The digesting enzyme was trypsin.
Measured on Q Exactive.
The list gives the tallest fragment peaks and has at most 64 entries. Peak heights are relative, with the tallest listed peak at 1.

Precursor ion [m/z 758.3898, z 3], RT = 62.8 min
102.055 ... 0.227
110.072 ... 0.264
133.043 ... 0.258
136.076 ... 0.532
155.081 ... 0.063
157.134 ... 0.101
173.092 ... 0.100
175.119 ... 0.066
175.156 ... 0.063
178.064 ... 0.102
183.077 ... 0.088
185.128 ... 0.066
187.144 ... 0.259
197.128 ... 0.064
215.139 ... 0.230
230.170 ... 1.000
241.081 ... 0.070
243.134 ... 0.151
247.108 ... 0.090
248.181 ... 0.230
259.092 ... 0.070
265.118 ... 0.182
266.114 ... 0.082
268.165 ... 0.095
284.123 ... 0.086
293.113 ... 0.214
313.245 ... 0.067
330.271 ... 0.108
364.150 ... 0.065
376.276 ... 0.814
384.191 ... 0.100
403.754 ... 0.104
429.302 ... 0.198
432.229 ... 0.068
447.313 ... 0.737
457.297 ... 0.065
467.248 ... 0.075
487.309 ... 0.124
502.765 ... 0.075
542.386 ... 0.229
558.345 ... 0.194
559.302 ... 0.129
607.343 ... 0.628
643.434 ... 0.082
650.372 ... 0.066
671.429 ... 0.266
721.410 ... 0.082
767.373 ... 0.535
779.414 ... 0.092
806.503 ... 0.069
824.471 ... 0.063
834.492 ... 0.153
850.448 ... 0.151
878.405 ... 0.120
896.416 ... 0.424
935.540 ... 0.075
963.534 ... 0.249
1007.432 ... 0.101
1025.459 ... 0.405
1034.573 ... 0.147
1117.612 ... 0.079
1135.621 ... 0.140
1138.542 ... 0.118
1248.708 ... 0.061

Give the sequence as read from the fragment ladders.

For precursor m/z 758.3898 and charge 3+: neutral mass 2272.148 Da.

y ions in order from the C-terminus, measured from water plus a proton (19.018):
y1 376.276: +357.258 = K(+229.16)
y2 447.313: +71.037 = A
y3 607.343: +160.030 = C(+57.02)
y4 767.373: +160.030 = C(+57.02)
y5 896.416: +129.043 = E
y6 1025.459: +129.043 = E
y7 1138.542: +113.083 = L/I
Step from the last y ion to MH+: 1134.61 = a gap (residues unknown)

From the N-terminus, the b series, with one proton (1.007) as its origin:
b2 185.128: +184.121 = a gap that may be A + L/I (this step gives no order)
b3 542.386: +357.258 = K(+229.16)
b4 671.429: +129.043 = E
b5 834.492: +163.063 = Y
b6 963.534: +129.042 = E
b7 1034.573: +71.039 = A
b8 1135.621: +101.048 = T
b9 1248.708: +113.087 = L/I

So far the sequence reads {184.121}K[TMT6plex]EYEATLEEC[Carbamidomethyl]C[Carbamidomethyl]AK[TMT6plex], with masses in place of the unread parts. L stands for leucine or isoleucine, which have the same mass.

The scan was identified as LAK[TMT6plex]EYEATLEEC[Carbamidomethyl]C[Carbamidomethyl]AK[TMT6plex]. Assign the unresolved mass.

184.121 Da is LA, whose residues add up to 184.121.
The peptide's calculated mass is 2272.149 Da.

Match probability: 99%
Ion assignments:
230.170  intact tag
376.276  y_1
447.313  y_2
607.343  y_3
767.373  y_4
136.076  Imm-Y
896.416  y_5
1025.459  y_6
671.429  b_4
187.144  TL-CO internal
133.043  Imm-C(cam)
963.534  b_6
215.139  TL internal
542.386  b_3
102.055  Imm-E
293.113  EY internal
429.302  y_2-H2O
558.345  AK[TMT6plex]E internal
265.118  EY-CO internal
834.492  b_5
243.134  LE internal
1034.573  b_7
1135.621  b_8
559.302  b_8-H2O++
487.309  K[TMT6plex]E internal
878.405  y_5-H2O
1138.542  y_7
157.134  a_2
384.191  y_4++
173.092  AT internal
779.414  K[TMT6plex]EYE internal
643.434  a_4
721.410  AK[TMT6plex]EY internal
1117.612  b_8-H2O
935.540  a_6
259.092  EE internal
241.081  EE-H2O internal
185.128  b_2
650.372  K[TMT6plex]EY internal
364.150  YEA internal
197.128  TL-H2O internal
155.081  AT-H2O internal
1248.708  b_9